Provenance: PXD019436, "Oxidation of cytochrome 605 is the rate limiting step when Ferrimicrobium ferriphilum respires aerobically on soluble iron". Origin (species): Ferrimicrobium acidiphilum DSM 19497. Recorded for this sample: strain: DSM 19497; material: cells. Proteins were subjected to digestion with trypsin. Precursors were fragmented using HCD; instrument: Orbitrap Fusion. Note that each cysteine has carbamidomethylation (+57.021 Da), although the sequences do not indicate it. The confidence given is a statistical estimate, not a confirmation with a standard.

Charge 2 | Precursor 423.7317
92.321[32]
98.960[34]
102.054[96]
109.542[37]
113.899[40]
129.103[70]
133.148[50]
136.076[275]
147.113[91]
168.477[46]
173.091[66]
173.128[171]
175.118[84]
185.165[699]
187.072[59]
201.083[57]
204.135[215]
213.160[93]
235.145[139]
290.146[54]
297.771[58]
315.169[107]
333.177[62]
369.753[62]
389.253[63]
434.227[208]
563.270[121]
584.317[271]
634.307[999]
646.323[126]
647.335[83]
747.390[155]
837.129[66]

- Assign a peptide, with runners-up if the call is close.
  VIAETEGK
Confidence: very high

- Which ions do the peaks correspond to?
  147.113  y1+
204.135  y2+
333.177  y3+
434.227  y4+
563.270  y5+
634.307  y6+
747.390  y7+
213.160  b2+
129.103  y1-H2O+
315.169  y3-H2O+
185.165  a2+
187.072  int EG
102.054  immonium E